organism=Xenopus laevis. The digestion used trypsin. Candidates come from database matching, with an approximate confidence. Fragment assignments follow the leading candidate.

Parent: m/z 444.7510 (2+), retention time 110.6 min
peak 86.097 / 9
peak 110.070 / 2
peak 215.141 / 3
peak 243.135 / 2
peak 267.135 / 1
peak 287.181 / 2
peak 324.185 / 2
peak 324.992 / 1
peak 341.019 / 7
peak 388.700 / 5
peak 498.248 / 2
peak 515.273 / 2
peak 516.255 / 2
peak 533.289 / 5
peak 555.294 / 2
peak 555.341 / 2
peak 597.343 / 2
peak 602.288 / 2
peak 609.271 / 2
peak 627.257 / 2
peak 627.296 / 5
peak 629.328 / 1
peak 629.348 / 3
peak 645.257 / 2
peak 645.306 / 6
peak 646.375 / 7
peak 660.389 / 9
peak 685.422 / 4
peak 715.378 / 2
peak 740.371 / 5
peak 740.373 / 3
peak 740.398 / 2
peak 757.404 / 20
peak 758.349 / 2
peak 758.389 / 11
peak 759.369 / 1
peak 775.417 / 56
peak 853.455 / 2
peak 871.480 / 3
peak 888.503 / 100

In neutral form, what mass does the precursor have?
Neutral mass: 887.487 Da; formula: (m/z − 1.00728) × 2.

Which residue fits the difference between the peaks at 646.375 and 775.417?
A residue mass of 129.043, that of glutamate (E), matches the observed gap of 129.042.

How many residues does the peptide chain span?
Number of residues: 7.

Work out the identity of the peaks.
y5 = 646.375, y6 = 775.417, b2 = 243.135, b4 = 555.341, b6 = 757.404, y5-NH3 = 629.348, y6-NH3 = 758.389, b6-NH3 = 740.371, a2 = 215.141, prec = 888.503, int(RRSD) = 515.273, immonium L/I = 86.097

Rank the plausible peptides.
IERRSDL - near certain

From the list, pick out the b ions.
b2, b4 and b6.

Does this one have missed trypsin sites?
2, after R3 and R4.

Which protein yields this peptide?
peptidylprolyl isomerase (fkbp2.S, Q6GQ21), residues 135 to 141; the same sequence is also encoded elsewhere (other genes: 1).

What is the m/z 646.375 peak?
That's y5 at m/z 646.375, in other words the last 5 residues (RRSDL), charge 1+.